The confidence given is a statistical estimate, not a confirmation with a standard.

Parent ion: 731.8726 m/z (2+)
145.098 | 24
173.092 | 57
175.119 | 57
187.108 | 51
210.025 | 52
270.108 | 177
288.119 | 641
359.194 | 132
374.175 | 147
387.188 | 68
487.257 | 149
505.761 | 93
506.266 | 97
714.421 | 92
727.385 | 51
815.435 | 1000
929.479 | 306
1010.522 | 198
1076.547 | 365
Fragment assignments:
ion	m/z
y8	815.435
b3	288.119
y10	1076.547
y9	929.479
b3-H2O	270.108
a4	359.194
b4	387.188
b2	173.092
y1	175.119
a2	145.098
Proposed sequence: TADVFNPSTGQAVR
Confidence: very likely
Modified residues: none | Mass error: +6.5 ppm | Intensity explained: 75% | Backbone bonds with an ion: 6 of 13 | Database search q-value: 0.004 | Taxon: Pseudomonas putida | Observed mass: 1461.731 Da

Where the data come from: The material is from Pseudomonas putida KT2440. Sample conditions: strain: PaW85 (KT2440 isogenic); material: whole cells; genotype: wild type; medium: M9 glucose + casamino acids; time: mid-log phase. Digestion was done with trypsin. Instrument | LTQ Orbitrap XL.